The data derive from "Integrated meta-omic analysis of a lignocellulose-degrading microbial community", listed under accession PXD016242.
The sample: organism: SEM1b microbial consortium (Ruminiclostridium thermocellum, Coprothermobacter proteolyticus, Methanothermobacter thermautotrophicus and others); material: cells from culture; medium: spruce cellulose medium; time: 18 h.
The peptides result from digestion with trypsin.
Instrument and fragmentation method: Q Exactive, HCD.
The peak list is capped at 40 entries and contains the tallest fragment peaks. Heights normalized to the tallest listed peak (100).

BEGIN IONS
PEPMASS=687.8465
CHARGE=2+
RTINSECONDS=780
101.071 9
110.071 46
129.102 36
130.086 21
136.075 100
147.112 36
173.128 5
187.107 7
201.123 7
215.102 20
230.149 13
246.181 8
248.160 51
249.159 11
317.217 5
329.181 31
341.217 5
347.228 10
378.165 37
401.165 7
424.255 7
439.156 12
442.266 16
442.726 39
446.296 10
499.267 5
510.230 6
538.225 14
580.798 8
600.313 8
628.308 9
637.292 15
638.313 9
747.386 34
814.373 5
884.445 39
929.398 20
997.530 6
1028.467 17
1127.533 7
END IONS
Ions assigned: 147.112 (y1+ +K) | 248.160 (y2+ +T) | 347.228 (y3+ +V) | 446.296 (y4+ +V) | 747.386 (y7+ +GED) | 884.445 (y8+ +H) | 442.726 (y8++) | 997.530 (y9+ +I) | 499.267 (y9++) | 580.798 (y10++ +Y) | 638.313 (y11++ +D) | 215.102 (b2+ +VD) | 378.165 (b3+ +Y) | 628.308 (b5+ +IH) | 814.373 (b7+ +GE) | 929.398 (b8+ +D) | 1028.467 (b9+ +V) | 1127.533 (b10+ +V) | 129.102 (y1-H2O+) | 130.086 (y1-NH3+) | 230.149 (y2-H2O+) | 187.107 (a2+) | 600.313 (a5+) | 173.128 (internal VT-CO) | 201.123 (internal VT) | 401.165 (internal GEDV) | 439.156 (internal HGED) | 110.071 (immonium H) | 136.075 (immonium Y)
Candidates, best first:
  VDYIHGEDVVTK - 99%
Mods: none
Monoisotopic mass: 1373.6827 Da
Mass error: -3.1 ppm
Share of listed intensity explained: 83%
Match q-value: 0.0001
Protein's organism: Acetivibrio thermocellus
Observed mass: 1373.678 Da
Stretches of unproven order: G6-E7